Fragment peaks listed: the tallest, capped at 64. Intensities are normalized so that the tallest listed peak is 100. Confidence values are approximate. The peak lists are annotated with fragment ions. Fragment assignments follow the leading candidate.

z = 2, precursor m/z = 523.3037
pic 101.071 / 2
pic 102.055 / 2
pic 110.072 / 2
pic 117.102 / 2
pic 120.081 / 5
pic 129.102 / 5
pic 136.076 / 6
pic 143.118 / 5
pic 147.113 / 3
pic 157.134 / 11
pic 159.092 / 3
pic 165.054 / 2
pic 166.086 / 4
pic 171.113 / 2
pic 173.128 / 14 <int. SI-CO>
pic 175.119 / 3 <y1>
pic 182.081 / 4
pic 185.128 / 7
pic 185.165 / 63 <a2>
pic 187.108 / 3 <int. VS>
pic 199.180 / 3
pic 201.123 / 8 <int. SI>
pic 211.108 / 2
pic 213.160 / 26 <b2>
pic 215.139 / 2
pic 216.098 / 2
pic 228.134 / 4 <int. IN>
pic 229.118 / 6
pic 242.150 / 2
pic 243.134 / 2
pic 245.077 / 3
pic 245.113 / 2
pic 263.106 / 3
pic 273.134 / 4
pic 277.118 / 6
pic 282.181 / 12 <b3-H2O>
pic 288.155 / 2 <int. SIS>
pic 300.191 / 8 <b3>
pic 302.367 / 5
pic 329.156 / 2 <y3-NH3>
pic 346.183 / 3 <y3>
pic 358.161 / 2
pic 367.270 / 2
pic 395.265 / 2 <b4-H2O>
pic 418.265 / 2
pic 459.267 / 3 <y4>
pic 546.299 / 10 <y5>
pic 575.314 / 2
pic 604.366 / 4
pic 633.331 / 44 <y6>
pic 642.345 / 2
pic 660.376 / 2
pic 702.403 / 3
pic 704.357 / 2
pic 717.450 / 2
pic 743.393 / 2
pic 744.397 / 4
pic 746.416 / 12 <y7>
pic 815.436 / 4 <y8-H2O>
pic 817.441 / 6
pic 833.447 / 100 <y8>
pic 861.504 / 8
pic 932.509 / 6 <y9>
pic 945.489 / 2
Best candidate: IVSISSINGR
Confidence in the match: 0.99
Elemental formula: C44H80N14O15 | Monoisotopic mass: 1044.5928 Da | Precursor mass error: +0.1 ppm | Backbone bonds with an ion: 8 of 9 | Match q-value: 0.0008 | Precursor neutral mass: 1044.593 Da | Residues the ladder does not order: N8-G9

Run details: Organism: Legionella pneumophila. The protease used was trypsin. Instrument: Q Exactive, HCD.